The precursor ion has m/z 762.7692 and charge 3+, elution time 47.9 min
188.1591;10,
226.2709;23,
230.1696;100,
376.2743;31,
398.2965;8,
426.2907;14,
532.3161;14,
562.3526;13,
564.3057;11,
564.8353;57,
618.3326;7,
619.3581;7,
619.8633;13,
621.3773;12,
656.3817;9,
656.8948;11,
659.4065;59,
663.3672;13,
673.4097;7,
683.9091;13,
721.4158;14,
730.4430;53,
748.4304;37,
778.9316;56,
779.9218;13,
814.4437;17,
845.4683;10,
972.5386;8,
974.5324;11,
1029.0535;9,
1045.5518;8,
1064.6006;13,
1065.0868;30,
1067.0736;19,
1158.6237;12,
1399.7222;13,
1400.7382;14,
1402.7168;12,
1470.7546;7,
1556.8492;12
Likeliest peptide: [+229.1629]-PVTEK[+229.1629]DLAEDAPWK[+229.1629]
Certainty: 0.99
Mods: a TMT 6/10/11-plex tag on the N-terminus, a TMT 6/10/11-plex tag on K5 and a TMT 6/10/11-plex tag on K14; Formula: C96[13C]12H171N20[15N]3O30; Theoretical neutral mass: 2285.2876 Da; Mass error: -0.8 ppm; Bonds covered: 10 of 13; Species: Homo sapiens; Measured neutral mass: 2285.286 Da; Residues whose order the peaks leave open: P1-V2, T3-E4, K5-D6
Peak annotations:
- 376.2743: y1 +K[+229.1629]
- 562.3526: y2 +W
- 659.4065: y3 +P
- 730.4430: y4 +A
- 845.4683: y5 +D
- 1045.5518: y7 +AE
- 1158.6237: y8 +L
- 426.2907: b2 +[+229.1629]-PV
- 656.3817: b4 +TE
- 564.8353: b6 2+ +K[+229.1629]D
- 621.3773: b7 2+ +L
- 656.8948: b8 2+ +A
- 721.4158: b9 2+ +E
- 1556.8492: b10 +D
- 778.9316: b10 2+
- 814.4437: b11 2+ +A
- 398.2965: a2
- 230.1696: cleaved tag

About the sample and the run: Organism(s): Homo sapiens. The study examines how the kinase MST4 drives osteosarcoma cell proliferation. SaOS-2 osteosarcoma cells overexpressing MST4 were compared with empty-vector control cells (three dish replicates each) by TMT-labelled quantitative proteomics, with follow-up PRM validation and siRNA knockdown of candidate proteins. Conditions of this sample: strain: SaOS-2; material: osteosarcoma cells; tmt mix: MST4 overexpression and empty vector control, three replicates each. The peptides come from proteins digested with trypsin. Spectra were recorded on Orbitrap Fusion using HCD fragmentation.